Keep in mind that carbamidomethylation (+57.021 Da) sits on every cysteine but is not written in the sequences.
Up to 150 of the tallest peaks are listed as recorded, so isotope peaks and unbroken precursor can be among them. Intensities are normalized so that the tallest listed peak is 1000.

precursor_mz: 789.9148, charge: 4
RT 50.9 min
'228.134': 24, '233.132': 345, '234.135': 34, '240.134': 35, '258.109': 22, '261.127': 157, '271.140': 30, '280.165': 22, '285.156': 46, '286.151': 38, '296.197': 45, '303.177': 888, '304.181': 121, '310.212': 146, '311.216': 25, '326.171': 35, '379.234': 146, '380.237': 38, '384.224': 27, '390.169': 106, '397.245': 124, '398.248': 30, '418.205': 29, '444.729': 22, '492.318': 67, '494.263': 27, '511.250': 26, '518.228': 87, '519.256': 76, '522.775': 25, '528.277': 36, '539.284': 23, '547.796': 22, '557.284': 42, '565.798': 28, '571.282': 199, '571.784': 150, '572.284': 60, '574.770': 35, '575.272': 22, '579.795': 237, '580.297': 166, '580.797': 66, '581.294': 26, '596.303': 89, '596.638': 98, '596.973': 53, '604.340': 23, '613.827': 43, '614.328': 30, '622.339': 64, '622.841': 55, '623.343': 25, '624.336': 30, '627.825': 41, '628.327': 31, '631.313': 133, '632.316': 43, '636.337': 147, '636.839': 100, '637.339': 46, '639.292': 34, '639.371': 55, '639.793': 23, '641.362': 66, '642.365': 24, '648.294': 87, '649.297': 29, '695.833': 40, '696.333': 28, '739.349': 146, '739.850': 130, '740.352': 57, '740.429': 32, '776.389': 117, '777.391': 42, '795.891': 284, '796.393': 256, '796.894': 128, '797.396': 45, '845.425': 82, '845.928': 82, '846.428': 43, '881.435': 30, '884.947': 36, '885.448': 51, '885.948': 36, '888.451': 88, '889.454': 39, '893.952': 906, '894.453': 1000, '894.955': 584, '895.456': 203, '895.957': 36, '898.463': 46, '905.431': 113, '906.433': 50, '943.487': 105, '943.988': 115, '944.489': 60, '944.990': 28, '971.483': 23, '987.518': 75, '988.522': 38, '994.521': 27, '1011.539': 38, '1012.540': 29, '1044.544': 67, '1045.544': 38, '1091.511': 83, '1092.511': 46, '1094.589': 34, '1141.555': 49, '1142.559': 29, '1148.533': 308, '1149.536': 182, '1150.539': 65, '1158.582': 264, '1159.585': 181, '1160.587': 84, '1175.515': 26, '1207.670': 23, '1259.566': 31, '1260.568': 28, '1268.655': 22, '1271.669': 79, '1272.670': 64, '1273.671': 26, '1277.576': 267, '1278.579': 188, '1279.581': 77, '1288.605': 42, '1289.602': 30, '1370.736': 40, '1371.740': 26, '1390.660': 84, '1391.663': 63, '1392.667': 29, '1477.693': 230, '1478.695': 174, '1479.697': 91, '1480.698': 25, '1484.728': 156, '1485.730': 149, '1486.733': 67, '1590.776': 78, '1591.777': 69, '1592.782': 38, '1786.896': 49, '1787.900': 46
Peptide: M[+15.9949]IEQLKEVGNIVPVISIEGWEKETDQR
P(correct): 99%
Modified residues: oxidation on M1; Calculated mass: 3155.6173 Da; Matched intensity: 89%; Stretches of unproven order: M1-I2, K6-E7, Q26-R27
Matched peaks: 894.453 = y(15)++ isotope | 893.952 = y(15)++ | 303.177 = y(2)+ | 894.955 = y(15)++ 2nd isotope | 233.132 = a(2)+ | 1148.533 = y(9)+ | 795.891 = y(13)++ | 1277.576 = y(10)+ | 1158.582 = b(10)+ | 796.393 = y(13)++ isotope | 579.795 = b(10)++ | 1477.693 = y(12)+ | 895.456 = y(15)++ 3rd isotope | 571.282 = b(10)-NH3++ | 1278.579 = y(10)+ isotope | 1149.536 = y(9)+ isotope | 1159.585 = b(10)+ isotope | 1478.695 = y(12)+ isotope | 580.297 = b(10)++ isotope | 261.127 = b(2)+ | 571.784 = b(10)-NH3++ isotope | 636.337 = b(11)++ | 739.349 = y(12)++ | 310.212 = IVP internal | 631.313 = b(5)+ | 739.850 = y(12)++ isotope | 796.894 = y(13)++ 2nd isotope | 397.245 = PVIS internal | 304.181 = y(2)+ isotope | 776.389 = y(6)+ | 943.988 = y(16)++ isotope | 905.431 = y(7)+ | 390.169 = b(3)+ | 943.487 = y(16)++ | 636.839 = b(11)++ isotope | 596.638 = y(15)+++ isotope | 1479.697 = y(12)+ 2nd isotope | 596.303 = y(15)+++ | 888.451 = b(7)+ | 518.228 = b(4)+ | 648.294 = y(5)+ | 1390.660 = y(11)+ | 1160.587 = b(10)+ 2nd isotope | 1091.511 = y(8)+ | 845.425 = y(14)++ | 845.928 = y(14)++ isotope | 1271.669 = b(11)+ | 1590.776 = y(13)+ | 1279.581 = y(10)+ 2nd isotope | 519.256 = y(4)+ | 987.518 = b(8)+ | 1591.777 = y(13)+ isotope | 1044.544 = b(9)+ | 580.797 = b(10)++ 2nd isotope | 1150.539 = y(9)+ 2nd isotope | 1272.670 = b(11)+ isotope | 1391.663 = y(11)+ isotope | 572.284 = b(10)-NH3++ 2nd isotope | 944.489 = y(16)++ 2nd isotope | 740.352 = y(12)++ 2nd isotope | 639.371 = PVISIE internal | 596.973 = y(15)+++ 2nd isotope | 885.448 = y(15)-NH3++ | 906.433 = y(7)+ isotope | 1141.555 = b(10)-NH3+ | 1786.896 = y(15)+ | 1092.511 = y(8)+ isotope | 1787.900 = y(15)+ isotope | 637.339 = b(11)++ 2nd isotope | 285.156 = GNI internal | 296.197 = VPV internal | 797.396 = y(13)++ 3rd isotope | 846.428 = y(14)++ 2nd isotope | 632.316 = b(5)+ isotope | 777.391 = y(6)+ isotope | 627.825 = b(11)-NH3++ | 1370.736 = b(12)+ | 695.833 = y(11)++ | 889.454 = b(7)+ isotope | 1045.544 = b(9)+ isotope | 286.151 = y(2)-NH3+ | 988.522 = b(8)+ isotope | 1592.782 = y(13)+ 2nd isotope | 885.948 = y(15)-NH3++ isotope | 884.947 = y(15)-H2O++ | 574.770 = y(9)++ | 326.171 = b(3)-CH4SO+ | 234.135 = a(2)+ isotope | 1094.589 = b(10)-CH4SO+ | 639.292 = y(10)++ | 628.327 = b(11)-NH3++ isotope | 1259.566 = y(10)-H2O+ | 398.248 = PVIS internal isotope | 271.140 = VGN internal | 649.297 = y(5)+ isotope | 1392.667 = y(11)+ 2nd isotope | 1142.559 = b(10)-NH3+ isotope | 418.205 = y(3)+ | 696.333 = y(11)++ isotope | 1260.568 = y(10)-H2O+ isotope | 944.990 = y(16)++ 3rd isotope | 494.263 = b(8)++ | 384.224 = VGNI internal | 1273.671 = b(11)+ 2nd isotope | 1371.740 = b(12)+ isotope | 581.294 = b(10)++ 3rd isotope | 1480.698 = y(12)+ 3rd isotope | 311.216 = IVP internal isotope | 522.775 = b(9)++ | 228.134 = NI internal | 1207.670 = b(11)-CH4SO+ | 639.793 = y(10)++ isotope | 575.272 = y(9)++ isotope | 258.109 = EQ internal | 444.729 = b(7)++

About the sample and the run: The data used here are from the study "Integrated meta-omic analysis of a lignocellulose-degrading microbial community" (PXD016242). Recorded for this sample: organism: SEM1b microbial consortium (Ruminiclostridium thermocellum, Coprothermobacter proteolyticus, Methanothermobacter thermautotrophicus and others); material: cells from culture; medium: spruce cellulose medium; time: 23 h. The sample was digested using trypsin. The instrument in this experiment was Q Exactive; ions were fragmented by HCD.